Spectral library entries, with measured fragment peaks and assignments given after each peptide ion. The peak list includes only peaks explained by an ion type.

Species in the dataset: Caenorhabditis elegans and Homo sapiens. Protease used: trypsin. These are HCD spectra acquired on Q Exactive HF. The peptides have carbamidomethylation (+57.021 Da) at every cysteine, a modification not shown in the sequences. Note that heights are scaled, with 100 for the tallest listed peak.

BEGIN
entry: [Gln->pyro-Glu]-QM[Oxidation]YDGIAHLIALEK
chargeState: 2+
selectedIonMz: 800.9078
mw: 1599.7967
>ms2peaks
136.08   100% = imm. Y
147.11   76% = y1
129.10   66% = y1-H2O
259.07   66% = b2
258.15   64% = y2-H2O
130.09   50% = y1-NH3
336.12   42% = int YDG
460.28   41% = y4
894.55   38% = y8
276.16   34% = y2
594.19   27% = b5
768.91   27% = precursor-CH4SO(2+)
823.51   25% = y7
573.36   24% = y5
1028.45   24% = b9
322.19   23% = int IAH
195.08   23% = b2-CH4SO
532.83   21% = y10(2+)
215.14   21% = int LE-CO
686.45   21% = y6
185.13   20% = int IA
389.24   20% = y3
1148.57   20% = b11-CH4SO
435.27   19% = int IAHL
1212.57   19% = b11
915.35   19% = b8
964.46   17% = b9-CH4SO
851.37   17% = b8-CH4SO
530.19   16% = b5-CH4SO
1141.55   15% = b10
199.18   15% = int LI-CO
537.17   14% = b4
243.13   14% = int LE
1064.66   14% = y10
157.13   13% = int IA-CO
1077.54   13% = b10-CH4SO
251.15   12% = int HL
171.11   11% = int GI
143.12   11% = int GI-CO
227.18   11% = int LI
422.14   11% = b3
412.26   10% = y7(2+)
END
Conf.: 99%

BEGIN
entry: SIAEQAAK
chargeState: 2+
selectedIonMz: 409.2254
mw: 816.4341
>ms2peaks
173.13   100% = a2
86.10   32% = imm. L/I
617.33   25% = y6
129.10   14% = y1-H2O
201.12   12% = b2
329.15   9% = int AEQ
101.07   9% = imm. Q
147.11   9% = y1
289.19   7% = y3
218.15   6% = y2
84.08   6% = imm. K-NH3
84.05   5% = imm. E-H2O
244.17   5% = a3
130.09   4% = y1-NH3
60.04   4% = a1
417.25   4% = y4
201.09   4% = int AE
173.09   3% = int AE-CO
102.06   3% = imm. E
546.29   3% = y5
200.10   3% = int QA
271.14   2% = int QAA
311.14   2% = int AEQ-H2O
399.24   2% = y4-H2O
240.10   2% = int EQ-H2O
183.11   2% = b2-H2O
258.11   2% = int EQ
200.14   1% = y2-H2O
END
Conf.: 99%

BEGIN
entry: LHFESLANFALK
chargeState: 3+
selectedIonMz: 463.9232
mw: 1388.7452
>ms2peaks
120.08   100% = imm. F
251.15   62% = b2
147.11   47% = y1
110.07   40% = imm. H
129.10   38% = y1-H2O
333.16   38% = int ANF
260.20   33% = y2
663.38   29% = y6
130.09   26% = y1-NH3
614.30   25% = b5
592.35   24% = y5
596.28   23% = b5-H2O
398.22   21% = b3
234.12   21% = int NF-CO
262.12   20% = int NF
478.30   18% = y4
331.23   18% = y3
186.09   18% = int AN
527.26   14% = b4
183.11   12% = int SL-H2O
173.13   11% = int SL-CO
201.12   9% = int SL
285.14   9% = int HF
404.19   8% = int ANFA
727.37   8% = b6
646.36   8% = y6-NH3
575.32   8% = y5-NH3
709.37   7% = b6-H2O
219.11   7% = int FA
364.15   6% = int FES
223.15   6% = a2
END
Conf.: 99%

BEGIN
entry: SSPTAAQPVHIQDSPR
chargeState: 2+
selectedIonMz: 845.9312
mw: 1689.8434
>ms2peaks
1048.55   100% = y9
359.20   36% = y3
1247.64   18% = y11
852.42   17% = y7
175.12   17% = y1
1176.60   15% = y10
341.18   14% = int PTAA
758.89   13% = y14(2+)
270.15   12% = int PTA
426.19   12% = b5-H2O
199.11   12% = int PT
580.29   11% = y10-NH3(2+)
715.36   11% = y6
497.24   10% = b6-H2O
252.13   9% = int PTA-H2O
524.78   8% = y9(2+)
602.29   8% = y5
1318.67   8% = y12
355.16   8% = b4-H2O
444.21   7% = b5
515.25   7% = b6
1419.71   7% = b14
579.80   7% = y10-H2O(2+)
750.38   6% = y14-NH3(2+)
951.51   6% = y8
659.85   6% = y12(2+)
1159.59   6% = y10-NH3
181.10   5% = int PT-H2O
END
Conf.: 99%

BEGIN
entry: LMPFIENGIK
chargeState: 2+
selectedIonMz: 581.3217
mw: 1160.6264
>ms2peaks
86.10   100% = imm. L/I
217.14   52% = a2
120.08   41% = imm. F
673.40   27% = y6
147.11   23% = y1
245.13   22% = b2
820.46   19% = y7
459.25   18% = y8(2+)
129.10   17% = y1-H2O
917.51   15% = y8
130.09   13% = y1-NH3
84.08   12% = imm. K-NH3
357.18   10% = int IEN
431.26   9% = y4
560.31   9% = y5
102.06   8% = imm. E
104.05   7% = imm. M
84.05   7% = imm. E-H2O
END
Conf.: 99%